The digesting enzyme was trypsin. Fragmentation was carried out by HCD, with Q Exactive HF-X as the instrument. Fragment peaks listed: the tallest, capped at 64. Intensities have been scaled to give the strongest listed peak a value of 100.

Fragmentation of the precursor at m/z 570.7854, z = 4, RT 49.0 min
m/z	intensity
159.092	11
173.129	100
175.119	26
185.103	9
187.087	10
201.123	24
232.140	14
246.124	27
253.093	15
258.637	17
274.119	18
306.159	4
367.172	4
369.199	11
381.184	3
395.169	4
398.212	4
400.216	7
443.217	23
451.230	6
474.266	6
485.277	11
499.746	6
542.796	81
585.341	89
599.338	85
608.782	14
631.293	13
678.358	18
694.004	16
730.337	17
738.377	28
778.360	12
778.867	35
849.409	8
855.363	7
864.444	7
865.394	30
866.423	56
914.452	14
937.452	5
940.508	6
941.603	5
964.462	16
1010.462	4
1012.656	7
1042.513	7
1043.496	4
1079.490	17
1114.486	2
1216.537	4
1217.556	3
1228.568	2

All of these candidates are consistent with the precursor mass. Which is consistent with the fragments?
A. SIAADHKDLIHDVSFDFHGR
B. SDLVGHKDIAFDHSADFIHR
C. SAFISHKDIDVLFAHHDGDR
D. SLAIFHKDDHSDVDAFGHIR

Answer: A
Number of matched b and y ions: 13 for A, 2 for B, 1 for C and 3 for D.

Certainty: almost certain
Peak assignments:
173.13,a2
175.12,y1
185.10,y3²⁺
201.12,b2
232.14,y2
258.64,y4²⁺
369.20,y3
381.18,internal DHK
395.17,internal AADH
608.78,y10²⁺
631.29,y5
694.00,y18³⁺
778.36,y6
865.39,y7
964.46,y8
1079.49,y9